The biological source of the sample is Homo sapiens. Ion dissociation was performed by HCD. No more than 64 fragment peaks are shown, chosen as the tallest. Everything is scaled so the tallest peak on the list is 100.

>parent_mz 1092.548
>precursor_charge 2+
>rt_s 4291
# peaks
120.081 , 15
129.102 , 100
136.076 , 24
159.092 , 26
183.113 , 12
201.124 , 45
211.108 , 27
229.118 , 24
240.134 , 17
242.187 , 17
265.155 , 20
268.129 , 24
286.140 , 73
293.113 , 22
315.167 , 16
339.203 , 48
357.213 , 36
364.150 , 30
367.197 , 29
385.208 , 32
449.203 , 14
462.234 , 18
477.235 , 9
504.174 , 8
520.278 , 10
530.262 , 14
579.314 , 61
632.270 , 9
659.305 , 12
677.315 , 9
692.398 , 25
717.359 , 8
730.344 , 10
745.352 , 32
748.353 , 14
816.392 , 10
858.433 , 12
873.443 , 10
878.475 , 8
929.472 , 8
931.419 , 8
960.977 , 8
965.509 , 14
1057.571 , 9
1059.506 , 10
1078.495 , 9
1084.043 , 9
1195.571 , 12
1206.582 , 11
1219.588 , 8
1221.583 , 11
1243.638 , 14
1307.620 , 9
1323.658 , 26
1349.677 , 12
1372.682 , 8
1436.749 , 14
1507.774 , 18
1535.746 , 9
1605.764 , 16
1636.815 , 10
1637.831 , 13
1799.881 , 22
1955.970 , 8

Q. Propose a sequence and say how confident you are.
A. EVGVYEALKDDSWLKGEFV [high]

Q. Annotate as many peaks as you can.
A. y2 265.155, y5 579.314, y6 692.398, y7 878.475, y8 965.509, y10 1195.571, y11 1323.658, y12 1436.749, y13 1507.774, y14 1636.815, y15 1799.881, y17 1955.970, b2 229.118, b3 286.140, b4 385.208, b6 677.315, b7 748.353, b11 1219.588, b14 1605.764, b2-H2O 211.108, b3-H2O 268.129, b4-H2O 367.197, b5-H2O 530.262, b6-H2O 659.305, b7-H2O 730.344, b15-H2O++ 858.433, a2 201.124, a4 357.213, prec-NH3++ 1084.043, int LK 242.187, int YE 293.113, int KGE 315.167, int YEA 364.150, int GVYE 449.203, int KGEF 462.234, int YEAL 477.235, int DDSW 504.174, immonium F 120.081, immonium Y 136.076, immonium W 159.092, y14 M+1 1637.831

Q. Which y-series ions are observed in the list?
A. y2, y5, y6, y7, y8, y10, y11, y12, y13, y14, y15 and y17.

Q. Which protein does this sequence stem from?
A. Malate dehydrogenase, cytoplasmic (MDH1, P40925), residues 206 to 224.

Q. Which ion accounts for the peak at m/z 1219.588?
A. The annotation at m/z 1219.588 is b11, which stands for the first 11 residues (EVGVYEALKDD), charge 1+.

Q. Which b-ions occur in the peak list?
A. b2, b3, b4, b6, b7, b11 and b14.